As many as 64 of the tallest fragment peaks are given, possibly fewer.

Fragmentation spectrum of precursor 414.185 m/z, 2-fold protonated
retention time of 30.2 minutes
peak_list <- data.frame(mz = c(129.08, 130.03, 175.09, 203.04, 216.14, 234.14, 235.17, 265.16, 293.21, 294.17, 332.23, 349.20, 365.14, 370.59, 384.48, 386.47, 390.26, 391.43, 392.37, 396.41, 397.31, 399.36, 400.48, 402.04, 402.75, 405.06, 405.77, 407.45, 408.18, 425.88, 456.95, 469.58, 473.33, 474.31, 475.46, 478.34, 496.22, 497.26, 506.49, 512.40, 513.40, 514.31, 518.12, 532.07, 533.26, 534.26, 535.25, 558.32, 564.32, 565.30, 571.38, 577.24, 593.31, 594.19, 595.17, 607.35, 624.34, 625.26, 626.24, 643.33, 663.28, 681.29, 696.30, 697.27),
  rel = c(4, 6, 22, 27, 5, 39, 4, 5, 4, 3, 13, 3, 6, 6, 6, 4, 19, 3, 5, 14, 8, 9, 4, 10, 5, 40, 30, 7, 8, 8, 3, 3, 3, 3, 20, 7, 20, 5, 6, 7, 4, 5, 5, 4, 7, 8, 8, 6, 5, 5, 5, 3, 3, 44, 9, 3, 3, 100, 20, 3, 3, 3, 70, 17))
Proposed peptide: MAEFDSK (prob. 99%)
Modified residues: none
Theoretical neutral mass: 826.3531 Da
Explained intensity: 61%
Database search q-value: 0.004
Fragment annotation: 129.08 -> y1-H2O+; 130.03 -> y1-NH3+; 175.09 -> a2+; 203.04 -> b2+; 216.14 -> y2-H2O+; 234.14 -> y2+; 332.23 -> b3+; 349.20 -> y3+; 405.06 -> p-H2O++; 496.22 -> y4+; 497.26 -> y4+ isotope; 594.19 -> b5+; 595.17 -> b5+ isotope; 607.35 -> y5-H2O+; 625.26 -> y5+; 626.24 -> y5+ isotope; 663.28 -> b6-H2O+; 681.29 -> b6+; 696.30 -> y6+; 697.27 -> y6+ isotope

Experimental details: The sample comes from Magallana gigas. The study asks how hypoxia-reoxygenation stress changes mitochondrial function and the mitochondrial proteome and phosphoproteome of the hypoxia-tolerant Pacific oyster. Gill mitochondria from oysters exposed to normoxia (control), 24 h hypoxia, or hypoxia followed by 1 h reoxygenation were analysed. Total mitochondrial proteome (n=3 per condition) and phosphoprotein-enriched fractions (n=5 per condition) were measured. Experimental condition: material: gill mitochondria; extract: phosphoprotein-enriched mitochondrial proteins. Proteins were proteolysed with trypsin. Peptides were fragmented with CID. MS2 resolution: low (0.5 m/z tolerance).